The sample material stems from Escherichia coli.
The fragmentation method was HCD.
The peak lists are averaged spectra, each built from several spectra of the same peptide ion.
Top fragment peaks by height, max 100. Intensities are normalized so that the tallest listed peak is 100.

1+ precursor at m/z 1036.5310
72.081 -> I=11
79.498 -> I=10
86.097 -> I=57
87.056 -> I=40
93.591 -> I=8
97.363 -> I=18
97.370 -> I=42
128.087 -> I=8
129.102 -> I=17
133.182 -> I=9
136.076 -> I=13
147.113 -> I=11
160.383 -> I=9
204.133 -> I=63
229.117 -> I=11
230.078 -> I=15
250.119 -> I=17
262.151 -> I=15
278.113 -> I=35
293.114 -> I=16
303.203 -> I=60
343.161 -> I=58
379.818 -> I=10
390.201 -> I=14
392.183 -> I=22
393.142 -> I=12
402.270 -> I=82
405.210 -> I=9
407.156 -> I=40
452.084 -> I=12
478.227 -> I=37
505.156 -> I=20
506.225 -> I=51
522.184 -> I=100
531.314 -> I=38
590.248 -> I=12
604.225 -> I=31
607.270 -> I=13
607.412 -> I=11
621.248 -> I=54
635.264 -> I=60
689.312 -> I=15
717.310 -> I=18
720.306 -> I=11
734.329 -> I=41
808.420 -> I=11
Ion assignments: V immonium = 72.081, L/I immonium = 86.097, N immonium = 87.056, y1-H2O = 129.102, Y immonium = 136.076, y1 = 147.113, y2 = 204.133, b2 = 229.117, int. DN = 230.078, int. NY-CO = 250.119, int. NY = 278.113, int. YE = 293.114, y3 = 303.203, b3 = 343.161, int. YEV = 392.183, int. DNY = 393.142, y4 = 402.270, int. NYE = 407.156, a4 = 478.227, b4 = 506.225, int. DNYE = 522.184, y5 = 531.314, a5 = 607.270, b5 = 635.264, b6-NH3 = 717.310, b6 = 734.329, y7 = 808.420
Candidates, best first:
#1 IDNYEVVGK	99%
Modified residues: none | Cleavages seen: 7 of 8 | Organism: Escherichia coli | Order not fixed by the main ion series: I1-D2